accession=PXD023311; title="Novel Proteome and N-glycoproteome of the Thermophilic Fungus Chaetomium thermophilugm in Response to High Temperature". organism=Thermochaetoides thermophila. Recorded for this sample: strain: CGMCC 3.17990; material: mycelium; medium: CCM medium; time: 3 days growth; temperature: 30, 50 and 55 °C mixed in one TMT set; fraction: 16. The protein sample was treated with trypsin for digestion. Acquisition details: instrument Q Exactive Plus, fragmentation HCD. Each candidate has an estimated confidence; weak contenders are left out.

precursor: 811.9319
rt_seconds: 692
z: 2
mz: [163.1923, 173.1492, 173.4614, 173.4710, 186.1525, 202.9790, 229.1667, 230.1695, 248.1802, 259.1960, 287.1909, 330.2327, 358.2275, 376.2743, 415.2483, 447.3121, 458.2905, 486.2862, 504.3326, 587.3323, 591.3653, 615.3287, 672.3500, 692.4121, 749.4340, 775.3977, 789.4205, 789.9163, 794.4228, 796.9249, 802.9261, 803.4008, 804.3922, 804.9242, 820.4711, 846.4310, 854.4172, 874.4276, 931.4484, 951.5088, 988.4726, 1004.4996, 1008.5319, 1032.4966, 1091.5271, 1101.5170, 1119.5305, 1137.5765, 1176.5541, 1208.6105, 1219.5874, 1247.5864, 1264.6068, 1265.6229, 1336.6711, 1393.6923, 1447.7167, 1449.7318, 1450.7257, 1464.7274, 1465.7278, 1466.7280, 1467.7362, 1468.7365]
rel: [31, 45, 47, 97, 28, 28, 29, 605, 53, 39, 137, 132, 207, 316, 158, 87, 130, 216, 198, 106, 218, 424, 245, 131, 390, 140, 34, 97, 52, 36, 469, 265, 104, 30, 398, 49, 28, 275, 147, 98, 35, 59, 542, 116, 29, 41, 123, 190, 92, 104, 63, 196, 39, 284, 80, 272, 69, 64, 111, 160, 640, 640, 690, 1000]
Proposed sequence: [+229.1629]-GAGAEGMAGTSGAK[+229.1629] (99%)
Modifications: a TMT 6/10/11-plex tag on the N-terminus and a TMT 6/10/11-plex tag on K14 | Chemical formula: C61[13C]8H117N17[15N]2O23S | Intensity explained: 59% | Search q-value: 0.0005 | Measured neutral mass: 1621.849 Da | Residues whose order the peaks leave open: none
Assigned peaks: {"230.17": "tag ion", "1008.53": "y9", "802.93": "prec-18(2+)", "615.33": "b5", "820.47": "y7", "749.43": "y6", "376.27": "y1", "1265.62": "y12", "874.43": "b8", "672.35": "b6", "591.37": "y4", "486.29": "b4", "358.23": "b2", "504.33": "y3", "1247.59": "b13", "1137.58": "y10", "415.25": "b3", "931.45": "b9", "287.19": "b1", "330.23": "a2", "692.41": "y5", "458.29": "a4", "1119.53": "b11", "1032.50": "b10", "587.33": "a5", "1208.61": "y11", "951.51": "y8", "1176.55": "b12", "447.31": "y2", "1336.67": "y13", "1219.59": "a13", "1004.50": "a10", "846.43": "a8", "1101.52": "b11-18", "259.20": "a1", "1091.53": "a11"}